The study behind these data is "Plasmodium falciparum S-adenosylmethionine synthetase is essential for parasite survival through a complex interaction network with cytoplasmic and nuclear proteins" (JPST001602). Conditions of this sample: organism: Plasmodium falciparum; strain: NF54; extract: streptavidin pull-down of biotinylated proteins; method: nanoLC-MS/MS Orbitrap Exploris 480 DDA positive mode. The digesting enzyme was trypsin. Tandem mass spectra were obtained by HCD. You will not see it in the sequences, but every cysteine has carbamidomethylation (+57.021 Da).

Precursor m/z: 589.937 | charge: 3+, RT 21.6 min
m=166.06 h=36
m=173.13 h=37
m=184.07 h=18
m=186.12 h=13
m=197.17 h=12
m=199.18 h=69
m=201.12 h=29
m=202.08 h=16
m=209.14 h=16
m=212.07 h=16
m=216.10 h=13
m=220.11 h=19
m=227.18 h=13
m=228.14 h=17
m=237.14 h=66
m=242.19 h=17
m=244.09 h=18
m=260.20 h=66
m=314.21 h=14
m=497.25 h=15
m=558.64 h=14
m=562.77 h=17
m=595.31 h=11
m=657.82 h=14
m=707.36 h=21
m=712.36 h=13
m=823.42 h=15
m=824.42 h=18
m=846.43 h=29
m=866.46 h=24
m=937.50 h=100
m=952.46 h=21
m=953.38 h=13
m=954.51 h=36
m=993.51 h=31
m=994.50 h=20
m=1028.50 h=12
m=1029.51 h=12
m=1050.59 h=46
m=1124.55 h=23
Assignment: NNDSNVMFDDNINKK (prob. 60%)
Measured neutral mass: 1766.789 Da
Identified fragments: 993.51 -> y8, 846.43 -> y7, 1124.55 -> y9, 562.77 -> y9(2+), 212.07 -> b2-NH3, 497.25 -> y8(2+)